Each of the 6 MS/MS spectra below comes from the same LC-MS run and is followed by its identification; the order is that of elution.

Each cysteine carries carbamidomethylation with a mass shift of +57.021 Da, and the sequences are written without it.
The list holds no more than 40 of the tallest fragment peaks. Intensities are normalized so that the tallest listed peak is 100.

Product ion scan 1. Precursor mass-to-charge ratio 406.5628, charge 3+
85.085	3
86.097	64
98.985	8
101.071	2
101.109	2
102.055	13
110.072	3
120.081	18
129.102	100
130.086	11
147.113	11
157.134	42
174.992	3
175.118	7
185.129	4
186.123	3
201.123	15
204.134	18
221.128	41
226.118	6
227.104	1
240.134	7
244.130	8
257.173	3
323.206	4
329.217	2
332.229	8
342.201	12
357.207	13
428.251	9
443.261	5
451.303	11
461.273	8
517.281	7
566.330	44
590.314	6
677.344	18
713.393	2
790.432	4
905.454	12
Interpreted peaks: 86.10 [imm(L/I)], 101.11 [imm(K)], 102.06 [imm(E)], 129.10 [y1-18], 130.09 [y1-17], 147.11 [y1], 157.13 [a2], 185.13 [b2], 186.12 [y2-18], 201.12 [internal-IS], 204.13 [y2], 244.13 [internal-KD], 332.23 [y3], 428.25 [b4], 443.26 [y4-18], 461.27 [y4], 517.28 [y9(2+)], 590.31 [y5], 677.34 [y6], 790.43 [y7], 905.45 [y8]
Candidate: ALKDISEEKGK
How sure: 0.99
Next best: n/a

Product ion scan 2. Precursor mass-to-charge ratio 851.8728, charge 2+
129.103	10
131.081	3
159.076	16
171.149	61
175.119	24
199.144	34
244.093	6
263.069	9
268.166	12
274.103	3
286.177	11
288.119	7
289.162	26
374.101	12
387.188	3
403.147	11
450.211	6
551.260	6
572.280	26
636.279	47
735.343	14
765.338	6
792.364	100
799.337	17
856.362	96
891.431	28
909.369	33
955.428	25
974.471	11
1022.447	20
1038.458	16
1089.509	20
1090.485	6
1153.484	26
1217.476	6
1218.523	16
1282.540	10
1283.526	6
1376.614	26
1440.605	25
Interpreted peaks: 131.08 [internal-SA-28], 159.08 [internal-SA], 171.15 [a2], 175.12 [y1], 199.14 [b2], 263.07 [internal-DM(ox)], 268.17 [b3-18], 286.18 [b3], 288.12 [internal-SAE], 387.19 [internal-VSAE], 403.15 [internal-SAED], 450.21 [y3], 572.28 [y5-64], 636.28 [y5], 735.34 [y6-64], 792.36 [y7-64], 799.34 [y6], 856.36 [y7], 891.43 [y8-64], 955.43 [y8], 1217.48 [y10], 1282.54 [y11-64], 1440.61 [y13-64]
Candidate: VVSAEDM(ox)VGYGEM(ox)QR
How sure: 0.99
Next best: n/a

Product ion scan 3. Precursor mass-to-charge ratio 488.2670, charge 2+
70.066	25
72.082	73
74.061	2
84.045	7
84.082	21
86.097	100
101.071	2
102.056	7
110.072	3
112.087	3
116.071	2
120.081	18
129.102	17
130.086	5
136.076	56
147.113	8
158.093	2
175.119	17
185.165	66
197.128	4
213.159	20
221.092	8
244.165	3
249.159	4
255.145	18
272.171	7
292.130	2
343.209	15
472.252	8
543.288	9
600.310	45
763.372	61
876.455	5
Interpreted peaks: 70.07 [imm(P)], 72.08 [imm(V)], 84.05 [imm(E-18)], 86.10 [imm(L/I)], 102.06 [imm(E)], 112.09 [imm(R-17)], 136.08 [imm(Y)], 158.09 [y1-17], 175.12 [y1], 185.17 [a2], 213.16 [b2], 221.09 [internal-YG], 255.15 [y2-17], 272.17 [y2], 292.13 [internal-YGA], 343.21 [y3], 472.25 [y4], 543.29 [y5], 600.31 [y6], 763.37 [y7], 876.46 [y8]
Candidate: VLYGAEAPR
How sure: 0.99
Next best: n/a

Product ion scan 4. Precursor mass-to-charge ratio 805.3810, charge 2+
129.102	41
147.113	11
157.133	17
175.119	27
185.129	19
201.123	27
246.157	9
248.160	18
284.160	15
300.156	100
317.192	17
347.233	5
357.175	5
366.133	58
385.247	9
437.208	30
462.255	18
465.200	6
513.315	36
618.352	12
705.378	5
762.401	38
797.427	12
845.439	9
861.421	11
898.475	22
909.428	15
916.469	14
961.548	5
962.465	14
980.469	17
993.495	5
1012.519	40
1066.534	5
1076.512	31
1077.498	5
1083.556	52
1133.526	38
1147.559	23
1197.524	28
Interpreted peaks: 129.10 [y1-18], 147.11 [y1], 157.13 [a2], 185.13 [b2], 248.16 [y2], 300.16 [b3], 347.23 [y3], 357.18 [internal-ADIG], 462.26 [y4], 618.35 [y6], 705.38 [y7], 762.40 [y8], 845.44 [y9-64], 909.43 [y9], 916.47 [y10-64], 962.47 [y10-18], 980.47 [y10], 1133.53 [y12-64], 1197.52 [y12]
Candidate: IADIGCAM(ox)GSGVDVTK
How sure: 0.99
Next best: n/a

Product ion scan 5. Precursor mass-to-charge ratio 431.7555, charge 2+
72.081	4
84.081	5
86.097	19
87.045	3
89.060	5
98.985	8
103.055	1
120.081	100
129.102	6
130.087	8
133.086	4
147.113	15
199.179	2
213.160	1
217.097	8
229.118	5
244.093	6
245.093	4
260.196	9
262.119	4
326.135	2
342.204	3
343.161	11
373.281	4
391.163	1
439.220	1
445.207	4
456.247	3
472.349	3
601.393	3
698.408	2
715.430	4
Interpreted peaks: 72.08 [imm(V)], 84.08 [imm(K-17)], 86.10 [imm(L/I)], 120.08 [imm(F)], 129.10 [y1-18], 130.09 [y1-17], 147.11 [y1], 213.16 [internal-VI], 229.12 [internal-EV], 244.09 [internal-NE], 245.09 [b2-17], 260.20 [y2], 262.12 [b2], 342.20 [internal-EVI], 343.16 [internal-NEV], 373.28 [y3], 391.16 [b3], 456.25 [internal-NEVI], 472.35 [y4], 601.39 [y5], 698.41 [y6-17], 715.43 [y6]
Candidate: FNEVIIK
How sure: 0.99
Next best: n/a

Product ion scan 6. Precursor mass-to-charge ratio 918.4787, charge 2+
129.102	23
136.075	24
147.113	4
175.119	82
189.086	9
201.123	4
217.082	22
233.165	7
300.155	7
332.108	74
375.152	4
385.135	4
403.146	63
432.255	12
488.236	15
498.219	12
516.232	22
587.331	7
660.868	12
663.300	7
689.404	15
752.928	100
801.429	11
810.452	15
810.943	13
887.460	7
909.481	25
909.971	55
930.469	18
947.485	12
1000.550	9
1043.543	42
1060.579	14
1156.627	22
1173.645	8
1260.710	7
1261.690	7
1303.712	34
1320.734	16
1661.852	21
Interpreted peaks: 175.12 [y1], 189.09 [a2], 217.08 [b2], 300.16 [internal-DAL], 332.11 [b3], 375.15 [a4], 385.14 [b4-18], 403.15 [b4], 432.26 [y3], 488.24 [a5], 498.22 [b5-18], 516.23 [b5], 587.33 [y9(2+)], 660.87 [y10(2+)], 663.30 [b6], 689.40 [y5], 752.93 [y12(2+)], 801.43 [y6-17], 810.45 [y13(2+)], 909.48 [precursor-18(2+)], 909.97 [precursor-17(2+)], 930.47 [y7-17], 947.49 [y7], 1043.54 [y8-17], 1060.58 [y8], 1156.63 [y9-17], 1173.65 [y9], 1303.71 [y10-17], 1320.73 [y10], 1661.85 [b14]
Candidate: SEDALFILEETRKER
How sure: 0.99
Next best: n/a

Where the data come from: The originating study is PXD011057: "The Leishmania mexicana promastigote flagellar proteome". Sample: Leishmania mexicana MHOM/GT/2001/U1103. Conditions of this sample: run type: fraction series; time: promastigote stage; material: deflagellated cell bodies; extract: detergent-soluble (1% octylglucoside supernatant); fraction: gel slice 3. Peptides were generated by digestion with trypsin. Spectra were acquired on Q Exactive.